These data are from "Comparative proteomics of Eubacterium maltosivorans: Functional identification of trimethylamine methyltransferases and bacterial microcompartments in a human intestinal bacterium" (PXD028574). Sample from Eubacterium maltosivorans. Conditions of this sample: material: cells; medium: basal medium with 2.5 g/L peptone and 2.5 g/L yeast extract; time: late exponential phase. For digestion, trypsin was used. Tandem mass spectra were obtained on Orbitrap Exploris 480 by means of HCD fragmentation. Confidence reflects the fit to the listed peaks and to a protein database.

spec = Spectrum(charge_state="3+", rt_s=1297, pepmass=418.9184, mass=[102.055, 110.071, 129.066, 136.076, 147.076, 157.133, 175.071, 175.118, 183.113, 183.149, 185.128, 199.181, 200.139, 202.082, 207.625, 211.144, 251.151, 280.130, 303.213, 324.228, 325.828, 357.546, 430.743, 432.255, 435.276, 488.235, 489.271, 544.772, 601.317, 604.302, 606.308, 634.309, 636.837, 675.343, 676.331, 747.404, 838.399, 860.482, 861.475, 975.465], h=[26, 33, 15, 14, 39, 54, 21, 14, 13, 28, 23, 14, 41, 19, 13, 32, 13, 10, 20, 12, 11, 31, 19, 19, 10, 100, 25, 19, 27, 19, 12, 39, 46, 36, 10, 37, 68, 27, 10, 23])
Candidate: LAPLIISDERK
Certainty: very high, 99%
Molecular formula: C56H99N15O17 | Theoretical neutral mass: 1253.7343 Da | Precursor mass error: -0.8 ppm | Species: Eubacterium maltosivorans | Observed mass: 1253.733 Da
Assignments:
- 157.133: a2
- 634.309: y5
- 747.404: y6
- 357.546: y9+++
- 860.482: y7
- 102.055: imm. E
- 185.128: b2
- 303.213: y2
- 432.255: y3
- 430.743: y7++
- 207.625: y3-H2O++
- 324.228: internal PLI
Looks chimeric with: SSNIALIHYADGEKR (4+), giving b2 175.071, y1 175.118, y5 604.302, y6 675.343, y7 838.399, y8 975.465